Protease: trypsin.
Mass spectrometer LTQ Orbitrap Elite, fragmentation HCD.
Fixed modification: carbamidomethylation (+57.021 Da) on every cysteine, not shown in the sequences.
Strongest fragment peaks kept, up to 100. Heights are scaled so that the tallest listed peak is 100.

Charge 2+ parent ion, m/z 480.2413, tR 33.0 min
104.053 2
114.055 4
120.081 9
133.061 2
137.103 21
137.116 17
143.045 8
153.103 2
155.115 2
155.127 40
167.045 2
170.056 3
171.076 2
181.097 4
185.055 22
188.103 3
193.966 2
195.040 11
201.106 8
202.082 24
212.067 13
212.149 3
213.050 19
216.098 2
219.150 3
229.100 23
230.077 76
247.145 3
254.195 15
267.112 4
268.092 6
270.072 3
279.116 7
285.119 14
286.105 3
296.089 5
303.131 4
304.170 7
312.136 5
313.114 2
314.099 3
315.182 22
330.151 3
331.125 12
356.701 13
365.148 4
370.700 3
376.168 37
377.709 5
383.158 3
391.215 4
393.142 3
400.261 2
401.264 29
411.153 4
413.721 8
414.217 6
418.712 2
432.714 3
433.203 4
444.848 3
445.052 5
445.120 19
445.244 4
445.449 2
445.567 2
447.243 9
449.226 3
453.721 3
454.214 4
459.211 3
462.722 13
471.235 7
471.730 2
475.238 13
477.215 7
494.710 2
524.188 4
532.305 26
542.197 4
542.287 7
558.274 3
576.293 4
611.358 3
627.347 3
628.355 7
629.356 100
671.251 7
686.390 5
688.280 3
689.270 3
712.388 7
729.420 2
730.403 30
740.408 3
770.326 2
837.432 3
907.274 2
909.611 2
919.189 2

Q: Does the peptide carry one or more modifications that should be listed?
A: Yes, record a heavy SILAC label on K8.

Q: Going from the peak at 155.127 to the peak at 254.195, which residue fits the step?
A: The observed gap, 99.068, agrees with the residue mass of valine (V), 99.068.

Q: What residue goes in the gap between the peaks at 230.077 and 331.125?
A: The observed gap, 101.048, agrees with the residue mass of threonine (T), 101.048.

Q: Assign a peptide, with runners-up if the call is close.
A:
#1 DNTPMFVK(+8.01) - 0.99

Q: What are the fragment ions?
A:
104.05 Imm-M
120.08 Imm-F
137.12 y1-H2O
155.13 y1
188.10 internal NT-CO
201.11 internal PM-CO
202.08 a2
212.07 b2-H2O
213.05 b2-NH3
216.10 internal NT
219.15 internal FV-CO
229.10 internal PM
230.08 b2
247.15 internal FV
254.20 y2
279.12 internal MF
303.13 a3
312.14 internal TPM-H2O
313.11 b3-H2O
314.10 b3-NH3
315.18 y5++
330.15 internal TPM
331.13 b3
356.70 y6-H2O++
376.17 internal PMF
401.26 y3
411.15 b4-NH3
413.72 y7-H2O++
414.22 y7-NH3++
471.24 precursor-H2O++
471.73 precursor-NH3++
475.24 internal PMFV
477.22 internal TPMF
532.31 y4
542.20 b5-NH3
629.36 y5
688.28 b6-H2O
712.39 y6-H2O
730.40 y6

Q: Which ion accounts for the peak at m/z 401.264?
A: What appears at m/z 401.264 is y3, namely the last 3 residues (FVK), charge 1+.

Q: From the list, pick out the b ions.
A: b2 and b3.

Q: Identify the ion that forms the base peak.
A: The ion at m/z 629.356 is y5, corresponding to the last 5 residues (PMFVK), charge 1+.